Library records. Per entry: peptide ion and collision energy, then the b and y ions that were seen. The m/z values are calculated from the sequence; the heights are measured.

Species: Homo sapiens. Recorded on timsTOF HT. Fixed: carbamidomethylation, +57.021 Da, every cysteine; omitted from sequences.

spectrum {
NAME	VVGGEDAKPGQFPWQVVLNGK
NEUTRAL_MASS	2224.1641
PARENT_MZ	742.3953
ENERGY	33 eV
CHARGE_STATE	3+
m=318.177 i=49 y3
m=431.261 i=24 y4
m=442.230 i=64 b5
m=520.798 i=47 y9^2+
m=530.330 i=51 y5
m=557.257 i=27 b6
m=593.299 i=48 b12^2+
m=594.332 i=41 y10^2+
m=629.398 i=30 y6
m=641.825 i=54 b13^2+
m=734.865 i=57 b14^2+
m=735.399 i=28 y13^2+
m=756.389 i=37 b8
m=757.457 i=24 y7
m=798.894 i=36 b15^2+
m=799.446 i=32 y14^2+
m=892.478 i=41 y16^2+
m=943.536 i=18 y8
m=956.999 i=33 y17^2+
m=985.510 i=64 y18^2+
m=1014.021 i=100 y19^2+
m=1038.521 i=28 b11
m=1040.589 i=61 y9
m=1063.555 i=68 y20^2+
m=1187.657 i=16 y10
m=1469.790 i=24 y13
m=1596.781 i=26 b15
}

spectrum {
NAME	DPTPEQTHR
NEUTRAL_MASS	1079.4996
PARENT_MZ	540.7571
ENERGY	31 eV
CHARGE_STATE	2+
m=213.087 i=15 b2
m=314.135 i=9 b3
m=411.187 i=10 b4
m=413.226 i=8 y3
m=541.284 i=13 y4
m=670.327 i=15 y5
m=767.379 i=100 y6
m=868.427 i=13 y7
}

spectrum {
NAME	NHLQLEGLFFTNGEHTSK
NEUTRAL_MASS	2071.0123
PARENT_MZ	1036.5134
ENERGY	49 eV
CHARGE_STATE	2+
m=252.109 i=62 b2
m=365.193 i=98 b3
m=472.251 i=65 y4
m=493.252 i=82 b4
m=601.294 i=46 y5
m=606.336 i=43 b5
m=658.315 i=54 y6
m=735.378 i=66 b6
m=772.358 i=100 y7
m=792.400 i=73 b7
m=905.484 i=93 b8
m=1020.474 i=86 y9
m=1052.552 i=57 b9
m=1167.543 i=40 y10
m=1199.621 i=35 b10
m=1337.648 i=67 y12
}

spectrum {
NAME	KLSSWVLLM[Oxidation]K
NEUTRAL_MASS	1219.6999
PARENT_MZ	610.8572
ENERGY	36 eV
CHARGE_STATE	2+
m=242.186 i=19 b2
m=294.148 i=82 y2
m=329.218 i=22 b3
m=407.232 i=80 y3
m=416.250 i=11 b4
m=520.316 i=73 y4
m=602.330 i=9 b5
m=619.385 i=28 y5
m=701.398 i=57 b6
m=805.464 i=29 y6
m=814.482 i=75 b7
m=892.496 i=17 y7
m=927.566 i=36 b8
m=979.528 i=100 y8
m=1074.602 i=10 b9
m=1092.612 i=23 y9
}

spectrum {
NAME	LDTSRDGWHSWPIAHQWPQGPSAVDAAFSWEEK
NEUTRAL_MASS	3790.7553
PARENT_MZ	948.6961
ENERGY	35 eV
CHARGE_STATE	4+
m=534.747 i=52 b9^2+
m=591.277 i=21 y4
m=671.302 i=48 b11^2+
m=678.309 i=22 y5
m=718.838 i=42 y13^2+
m=719.829 i=27 b12^2+
m=825.378 i=20 y6
m=859.905 i=100 y16^2+
m=896.415 i=25 y7
m=944.448 i=21 b16^2+
m=952.944 i=34 y17^2+
m=967.452 i=18 y8
m=1037.488 i=15 b17^2+
m=1068.486 i=16 b9
m=1082.479 i=20 y9
m=1086.014 i=26 b18^2+
m=1150.043 i=24 b19^2+
m=1181.547 i=22 y10
m=1226.090 i=19 y22^2+
m=1227.080 i=12 b21^2+
m=1252.584 i=21 y11
m=1319.130 i=15 y23^2+
m=1339.616 i=16 y12
}

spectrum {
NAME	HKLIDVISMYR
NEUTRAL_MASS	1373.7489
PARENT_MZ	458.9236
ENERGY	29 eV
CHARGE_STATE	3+
m=338.182 i=100 y2
m=469.223 i=74 y3
m=492.329 i=32 b4
m=556.255 i=38 y4
m=607.356 i=61 b5
m=669.339 i=92 y5
}

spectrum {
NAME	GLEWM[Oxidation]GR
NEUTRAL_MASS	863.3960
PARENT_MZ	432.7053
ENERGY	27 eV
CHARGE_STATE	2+
m=232.140 i=19 y2
m=300.155 i=5 b3
m=379.176 i=13 y3
m=565.255 i=51 y4
m=690.292 i=7 b6
m=694.298 i=100 y5
}

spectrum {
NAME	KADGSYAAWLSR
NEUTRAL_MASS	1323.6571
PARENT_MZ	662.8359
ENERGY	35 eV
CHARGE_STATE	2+
m=315.166 i=26 b3
m=459.220 i=71 b5
m=561.314 i=23 y4
m=622.283 i=38 b6
m=632.352 i=78 y5
m=693.320 i=39 b7
m=703.389 i=100 y6
m=764.357 i=33 b8
m=866.452 i=48 y7
m=950.437 i=50 b9
m=953.484 i=29 y8
m=1010.505 i=53 y9
m=1063.521 i=42 b10
m=1125.532 i=52 y10
m=1196.569 i=38 y11
}

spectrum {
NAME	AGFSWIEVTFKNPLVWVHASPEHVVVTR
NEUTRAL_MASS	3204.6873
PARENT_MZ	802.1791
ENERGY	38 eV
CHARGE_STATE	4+
m=549.246 i=29 b5
m=616.331 i=53 y11^2+
m=665.865 i=100 y12^2+
m=791.372 i=45 b7
m=936.526 i=22 y8
m=938.493 i=20 b16^2+
m=1023.558 i=23 y9
m=1094.595 i=31 y10
m=1108.110 i=51 y19^2+
m=1208.168 i=31 y21^2+
m=1231.654 i=25 y11
}

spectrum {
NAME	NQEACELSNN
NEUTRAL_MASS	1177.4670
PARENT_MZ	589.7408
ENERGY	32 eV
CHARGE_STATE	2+
m=243.109 i=100 b2
m=247.104 i=67 y2
m=334.136 i=83 y3
m=372.151 i=64 b3
m=443.188 i=54 b4
m=447.220 i=35 y4
m=576.262 i=34 y5
m=603.219 i=65 b5
m=732.262 i=45 b6
m=807.330 i=63 y7
m=932.378 i=23 b8
}

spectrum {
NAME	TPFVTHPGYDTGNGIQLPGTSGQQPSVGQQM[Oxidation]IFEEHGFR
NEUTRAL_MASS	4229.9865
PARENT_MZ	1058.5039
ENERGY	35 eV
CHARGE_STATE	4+
m=445.245 i=47 b4
m=655.303 i=77 y10^2+
m=694.318 i=41 b13^2+
m=722.828 i=30 b14^2+
m=779.370 i=28 b15^2+
m=843.400 i=40 b16^2+
m=889.420 i=45 y15^2+
m=899.942 i=49 b17^2+
m=921.421 i=22 y7
m=948.468 i=52 b18^2+
m=976.979 i=31 b19^2+
m=1034.505 i=57 y8
m=1045.989 i=40 y18^2+
m=1089.505 i=44 y19^2+
m=1168.540 i=40 y21^2+
m=1217.066 i=100 y22^2+
m=1273.608 i=41 y23^2+
m=1337.638 i=50 y24^2+
m=1422.690 i=37 y26^2+
}

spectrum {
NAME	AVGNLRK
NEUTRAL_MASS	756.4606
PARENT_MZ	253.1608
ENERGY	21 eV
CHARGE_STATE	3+
m=265.674 i=82 y4^2+
m=294.185 i=34 y5^2+
m=303.214 i=43 y2
m=343.719 i=49 y6^2+
m=416.298 i=49 y3
m=530.341 i=30 y4
m=587.362 i=100 y5
}